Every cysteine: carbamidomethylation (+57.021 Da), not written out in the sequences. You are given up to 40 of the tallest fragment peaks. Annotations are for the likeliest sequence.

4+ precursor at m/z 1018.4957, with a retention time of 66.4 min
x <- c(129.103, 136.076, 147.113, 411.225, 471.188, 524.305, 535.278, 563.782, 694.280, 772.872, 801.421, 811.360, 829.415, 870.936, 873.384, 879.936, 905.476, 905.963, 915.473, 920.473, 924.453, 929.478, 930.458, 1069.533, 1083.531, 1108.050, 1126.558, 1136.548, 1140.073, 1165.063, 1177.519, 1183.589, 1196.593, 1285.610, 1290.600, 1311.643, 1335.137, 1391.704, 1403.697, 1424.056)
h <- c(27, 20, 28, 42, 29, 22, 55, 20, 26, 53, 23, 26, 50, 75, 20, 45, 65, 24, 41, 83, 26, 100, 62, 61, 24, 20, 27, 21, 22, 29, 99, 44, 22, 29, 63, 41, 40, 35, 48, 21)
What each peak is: 929.478: b16^2+, 1177.519: y9, 920.473: b16-H2O^2+, 870.936: b15-H2O^2+, 1290.600: y10, 930.458: y7, 1069.533: b20-H2O^2+, 772.872: b13^2+, 829.415: b14^2+, 1403.697: y11, 879.936: b15^2+, 411.225: y3, 1311.643: y25-H2O^2+, 147.113: y1, 129.103: y1-H2O, 801.421: y6, 524.305: y4, 136.076: Y immonium
Candidate: KYSEPLEEHGNFLITVPGGSDGPSGVLICSENYITYK, very likely
Modifications: only the fixed ones; Theoretical neutral mass: 4069.9619 Da; Intensity explained: 59%; Bond coverage: 12 of 36; Protein's organism: Homo sapiens; Precursor neutral mass: 4069.954 Da; Residues the ladder does not order: K1-L13, P17-V26, C29-S30, N32-Y33, T35-Y36

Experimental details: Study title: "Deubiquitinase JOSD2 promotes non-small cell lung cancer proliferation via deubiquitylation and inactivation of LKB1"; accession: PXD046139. The sample under study is from Homo sapiens. Recorded for this sample: material: cell lysate affinity pull-down. The proteins had been digested by trypsin. Instrument used: Q Exactive Plus. Fragmentation used: HCD.